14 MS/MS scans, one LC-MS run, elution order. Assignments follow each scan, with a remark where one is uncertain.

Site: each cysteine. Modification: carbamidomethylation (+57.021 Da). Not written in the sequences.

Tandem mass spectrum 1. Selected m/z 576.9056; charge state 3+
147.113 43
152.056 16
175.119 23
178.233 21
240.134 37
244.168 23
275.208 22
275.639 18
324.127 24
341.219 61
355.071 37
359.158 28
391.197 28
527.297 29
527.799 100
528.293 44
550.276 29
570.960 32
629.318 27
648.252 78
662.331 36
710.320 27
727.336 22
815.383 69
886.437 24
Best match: SRS(+79.97)PGT(+79.97)PAGEGSGSPPK
Match confidence: 40%
Runners-up: S(+79.97)RS(+79.97)PGTPAGEGSGSPPK [35%]; S(+79.97)RSPGT(+79.97)PAGEGSGSPPK [15%]
Precursor neutral mass: 1727.695 Da
Peak assignments (best match): 648.252 [b6-H3PO4], 815.383 [y9], 341.219 [y3], 147.113 [y1], 629.318 [y7], 886.437 [y10], 244.168 [y2]

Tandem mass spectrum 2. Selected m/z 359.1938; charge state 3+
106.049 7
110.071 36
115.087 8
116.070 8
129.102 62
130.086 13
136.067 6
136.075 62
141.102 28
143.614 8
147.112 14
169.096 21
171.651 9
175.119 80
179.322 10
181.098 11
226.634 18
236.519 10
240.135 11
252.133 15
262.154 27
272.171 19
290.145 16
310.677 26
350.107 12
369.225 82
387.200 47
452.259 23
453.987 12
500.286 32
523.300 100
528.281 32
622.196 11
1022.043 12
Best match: no peptide assigned
Precursor neutral mass: 1074.560 Da

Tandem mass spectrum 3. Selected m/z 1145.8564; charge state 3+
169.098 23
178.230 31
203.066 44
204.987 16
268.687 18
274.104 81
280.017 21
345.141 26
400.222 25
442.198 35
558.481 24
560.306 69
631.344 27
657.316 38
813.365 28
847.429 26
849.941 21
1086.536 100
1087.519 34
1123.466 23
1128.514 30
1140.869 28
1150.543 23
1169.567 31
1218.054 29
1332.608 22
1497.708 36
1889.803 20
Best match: SDAAPAASDSKPSSAEPAPSSKET(+79.97)PAASEAPSSAAK
Match confidence: 55%
Runners-up: SDAAPAASDSKPSSAEPAPSS(+79.97)KETPAASEAPSSAAK [10%]; SDAAPAASDSKPSSAEPAPS(+79.97)SKETPAASEAPSSAAK [10%]; SDAAPAASDSKPSS(+79.97)AEPAPSSKETPAASEAPSSAAK [5%]
Precursor neutral mass: 3434.547 Da
Peak assignments (best match): 1086.536 [y12], 274.104 [b3], 560.306 [y6], 203.066 [b2], 1497.708 [y31 2+], 442.198 [b5], 1169.567 [y13-H3PO4], 1218.054 [y25 2+], 631.344 [y7], 847.429 [y9], 345.141 [b4], 400.222 [int SKPS], 169.098 [int AP]

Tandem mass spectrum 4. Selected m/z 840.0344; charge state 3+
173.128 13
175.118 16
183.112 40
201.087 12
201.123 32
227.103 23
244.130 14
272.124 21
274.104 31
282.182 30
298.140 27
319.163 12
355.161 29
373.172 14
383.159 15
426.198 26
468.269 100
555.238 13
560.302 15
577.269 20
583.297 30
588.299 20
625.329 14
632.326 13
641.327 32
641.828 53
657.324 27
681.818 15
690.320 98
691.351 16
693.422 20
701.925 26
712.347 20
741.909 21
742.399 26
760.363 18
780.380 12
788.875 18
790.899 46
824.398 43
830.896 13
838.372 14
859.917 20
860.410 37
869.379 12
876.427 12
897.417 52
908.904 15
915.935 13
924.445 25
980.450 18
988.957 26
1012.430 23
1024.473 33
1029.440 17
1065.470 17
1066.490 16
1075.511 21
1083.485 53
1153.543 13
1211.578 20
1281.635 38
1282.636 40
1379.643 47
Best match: no peptide assigned
Precursor neutral mass: 2517.081 Da

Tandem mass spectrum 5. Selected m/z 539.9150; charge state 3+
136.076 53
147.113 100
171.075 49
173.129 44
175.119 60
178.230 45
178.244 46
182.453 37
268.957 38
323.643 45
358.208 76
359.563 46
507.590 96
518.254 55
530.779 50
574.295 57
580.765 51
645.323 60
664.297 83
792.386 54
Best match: unassigned
Precursor neutral mass: 1616.723 Da

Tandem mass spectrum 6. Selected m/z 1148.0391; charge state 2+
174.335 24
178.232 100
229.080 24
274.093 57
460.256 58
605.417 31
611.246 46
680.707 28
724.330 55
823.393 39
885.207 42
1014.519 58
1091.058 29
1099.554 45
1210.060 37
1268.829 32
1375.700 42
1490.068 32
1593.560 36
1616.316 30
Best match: TDHGAEIVYKS(+79.97)PVVSGDTSPR
Match confidence: 85%
Runners-up: TDHGAEIVY(+79.97)KSPVVSGDTSPR [5%]
Cleavages seen: 5 of 20
Precursor neutral mass: 2294.064 Da
Order not shown by the fragments: T1-E6, Y9-S11, P12-D17, T18-R21
Peak assignments (best match): 1014.519 [y10], 460.256 [y4], 724.330 [b7], 611.246 [b6], 823.393 [b8]

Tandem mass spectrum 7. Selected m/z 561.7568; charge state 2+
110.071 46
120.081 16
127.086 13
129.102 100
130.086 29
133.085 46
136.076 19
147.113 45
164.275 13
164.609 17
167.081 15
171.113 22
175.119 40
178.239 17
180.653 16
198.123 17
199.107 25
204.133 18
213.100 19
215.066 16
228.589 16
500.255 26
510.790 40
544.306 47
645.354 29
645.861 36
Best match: unassigned
Precursor neutral mass: 1121.499 Da

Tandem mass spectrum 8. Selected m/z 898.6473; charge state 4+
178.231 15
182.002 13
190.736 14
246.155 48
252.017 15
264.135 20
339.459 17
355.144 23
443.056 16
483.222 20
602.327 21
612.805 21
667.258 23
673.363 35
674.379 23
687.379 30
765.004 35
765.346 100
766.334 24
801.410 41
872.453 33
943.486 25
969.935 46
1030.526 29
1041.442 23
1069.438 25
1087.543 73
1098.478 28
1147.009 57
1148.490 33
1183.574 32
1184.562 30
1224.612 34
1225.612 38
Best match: GTPSGTPATS(+79.97)PPPAPPCPQDDCVHGSAAQASATAPR
Match confidence: 35%
Runners-up: GTPSGT(+79.97)PATSPPPAPPCPQDDCVHGSAAQASATAPR [20%]; GT(+79.97)PSGTPATSPPPAPPCPQDDCVHGSAAQASATAPR [20%]; GTPS(+79.97)GTPATSPPPAPPCPQDDCVHGSAAQASATAPR [10%]
Precursor neutral mass: 3590.560 Da
Peak assignments (best match): 1087.543 [y12], 1147.009 [y22 2+], 969.935 [y19 2+], 801.410 [y8], 1225.612 [y13 13C], 673.363 [y7], 765.004 [y22 3+], 1224.612 [y13], 872.453 [y9], 1030.526 [y11], 1098.478 [y21 2+], 943.486 [y10], 355.144 [int PPC], 1041.442 [y20-NH3 2+], 612.805 [y13 2+], 602.327 [y6], 483.222 [b6-H2O]

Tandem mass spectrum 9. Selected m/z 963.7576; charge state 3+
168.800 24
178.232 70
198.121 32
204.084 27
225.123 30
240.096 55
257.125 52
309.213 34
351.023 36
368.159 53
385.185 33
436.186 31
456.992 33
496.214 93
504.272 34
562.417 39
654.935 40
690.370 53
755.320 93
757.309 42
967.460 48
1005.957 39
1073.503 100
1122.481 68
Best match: no confident match
Precursor neutral mass: 2888.251 Da

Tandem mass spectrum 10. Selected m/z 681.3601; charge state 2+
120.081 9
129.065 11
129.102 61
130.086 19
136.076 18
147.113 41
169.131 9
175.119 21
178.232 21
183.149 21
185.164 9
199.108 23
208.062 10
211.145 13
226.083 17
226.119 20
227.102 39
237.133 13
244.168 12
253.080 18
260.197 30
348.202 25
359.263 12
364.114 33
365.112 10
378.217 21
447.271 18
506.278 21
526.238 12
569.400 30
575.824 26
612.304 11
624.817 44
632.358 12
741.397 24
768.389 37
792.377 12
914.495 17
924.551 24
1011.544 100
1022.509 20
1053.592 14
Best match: LPEASQS(+79.97)PLVLK
Match confidence: 60%
Runners-up: LPEAS(+79.97)QSPLVLK [35%]
Precursor neutral mass: 1360.706 Da
Peak assignments (best match): 129.102 [y1-H2O], 624.817 [y11 2+], 147.113 [y1], 569.400 [y5], 260.197 [y2], 575.824 [y11-H3PO4 2+], 924.551 [y9-H3PO4], 183.149 [a2], 1022.509 [y9], 130.086 [y1-NH3], 1053.592 [y10-H3PO4], 211.145 [b2], 359.263 [y3], 792.377 [b8-H3PO4], 632.358 [prec-H3PO4 2+]

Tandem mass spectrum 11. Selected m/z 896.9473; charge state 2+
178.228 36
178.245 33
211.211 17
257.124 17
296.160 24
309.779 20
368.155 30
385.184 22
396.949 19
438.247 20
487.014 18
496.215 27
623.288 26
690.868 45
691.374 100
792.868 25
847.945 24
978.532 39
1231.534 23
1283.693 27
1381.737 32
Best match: not identified
Precursor neutral mass: 1791.880 Da

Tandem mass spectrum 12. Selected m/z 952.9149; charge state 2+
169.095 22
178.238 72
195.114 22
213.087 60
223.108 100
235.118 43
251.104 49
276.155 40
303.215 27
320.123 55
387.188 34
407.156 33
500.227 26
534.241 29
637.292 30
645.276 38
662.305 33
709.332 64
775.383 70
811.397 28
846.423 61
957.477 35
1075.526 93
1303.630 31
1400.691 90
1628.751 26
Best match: SYS(+79.97)SPDITQALQEEEK
Match confidence: 55%
Runners-up: SYSS(+79.97)PDITQALQEEEK [35%]
Precursor neutral mass: 1903.815 Da
Peak assignments (best match): 223.108 [a2], 1075.526 [y9], 1400.691 [y12], 775.383 [y6], 846.423 [y7], 213.087 [int PD], 320.123 [b3-H3PO4], 251.104 [b2], 276.155 [y2], 645.276 [y5-NH3], 387.188 [y3-H2O], 662.305 [y5], 407.156 [b4-H3PO4], 1303.630 [y11], 534.241 [y4]

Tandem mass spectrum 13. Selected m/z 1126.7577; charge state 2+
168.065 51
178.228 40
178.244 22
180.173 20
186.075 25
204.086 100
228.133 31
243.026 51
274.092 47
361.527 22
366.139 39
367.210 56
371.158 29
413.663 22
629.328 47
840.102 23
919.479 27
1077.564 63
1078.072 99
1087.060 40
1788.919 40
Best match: no confident match
Precursor neutral mass: 2251.501 Da

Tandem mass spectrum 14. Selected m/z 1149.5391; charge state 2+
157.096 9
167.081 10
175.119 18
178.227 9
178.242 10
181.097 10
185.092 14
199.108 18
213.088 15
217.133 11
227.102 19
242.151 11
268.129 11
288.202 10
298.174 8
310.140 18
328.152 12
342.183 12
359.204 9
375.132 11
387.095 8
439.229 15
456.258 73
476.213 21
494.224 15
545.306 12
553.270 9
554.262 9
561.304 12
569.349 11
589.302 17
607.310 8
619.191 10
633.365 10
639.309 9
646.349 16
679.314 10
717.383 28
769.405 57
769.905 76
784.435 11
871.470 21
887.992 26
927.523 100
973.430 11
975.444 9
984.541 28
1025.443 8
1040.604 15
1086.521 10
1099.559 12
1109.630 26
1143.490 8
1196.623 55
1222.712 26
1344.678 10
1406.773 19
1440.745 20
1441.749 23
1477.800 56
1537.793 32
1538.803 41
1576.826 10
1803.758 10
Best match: EPTPSIAS(+79.97)DIS(+79.97)LPIATQELR
Match confidence: 50%
Runners-up: EPTPS(+79.97)IASDIS(+79.97)LPIATQELR [45%]; EPT(+79.97)PSIASDIS(+79.97)LPIATQELR [5%]
Precursor neutral mass: 2297.064 Da
Peak assignments (best match): 927.523 [y8], 717.383 [y6], 1109.630 [y10-H3PO4], 1222.712 [y11-H3PO4], 227.102 [b2], 175.119 [y1], 310.140 [b3-H2O], 199.108 [a2], 646.349 [y5], 494.224 [b5-H2O], 1040.604 [y9], 328.152 [b3], 545.306 [y4], 288.202 [y2], 298.174 [int PSI], 607.310 [b6-H2O]

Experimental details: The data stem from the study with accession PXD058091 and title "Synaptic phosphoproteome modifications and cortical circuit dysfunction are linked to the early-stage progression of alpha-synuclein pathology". Taxon: Mus musculus. The proteins had been digested by trypsin. MS2 spectra: HCD, acquired on Orbitrap Fusion Lumos.